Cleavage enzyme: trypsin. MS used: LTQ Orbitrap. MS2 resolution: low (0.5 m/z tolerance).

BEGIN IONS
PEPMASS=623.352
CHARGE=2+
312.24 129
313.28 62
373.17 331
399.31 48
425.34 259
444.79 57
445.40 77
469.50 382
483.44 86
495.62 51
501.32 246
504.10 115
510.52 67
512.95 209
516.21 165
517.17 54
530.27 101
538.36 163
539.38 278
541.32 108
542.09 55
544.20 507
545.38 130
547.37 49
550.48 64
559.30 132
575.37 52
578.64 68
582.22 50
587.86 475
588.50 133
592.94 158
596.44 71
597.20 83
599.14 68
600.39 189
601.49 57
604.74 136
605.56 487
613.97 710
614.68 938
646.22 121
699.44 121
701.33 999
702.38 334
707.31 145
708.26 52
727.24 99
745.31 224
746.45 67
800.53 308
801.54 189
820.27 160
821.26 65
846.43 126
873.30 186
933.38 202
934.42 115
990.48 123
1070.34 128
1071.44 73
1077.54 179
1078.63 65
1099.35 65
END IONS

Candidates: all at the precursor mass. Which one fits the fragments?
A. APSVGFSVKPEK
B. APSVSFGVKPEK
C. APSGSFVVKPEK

C. The number of matched b and y ions is 14 for A, 13 for B and 18 for C.

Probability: 99%
Marked peaks:
| m/z | ion |
|---|---|
| 614.68 | parent-18(2+) |
| 587.86 | y11(2+) |
| 373.17 | y3 |
| 539.38 | y10(2+) |
| 501.32 | y4 |
| 745.31 | b8 |
| 933.38 | y8 |
| 600.39 | y5 |
| 873.30 | b9 |
| 1077.54 | y10 |
| 846.43 | y7 |
| 990.48 | y9 |
| 646.22 | b7 |
| 699.44 | y6 |
| 934.42 | y8 M+1 |
| 727.24 | b8-18 |
| 746.45 | b8 M+1 |
| 1078.63 | y10 M+1 |
| 1099.35 | b11 |
| 601.49 | y5 M+1 |
| 582.22 | y5-18 |
| 547.37 | b6 |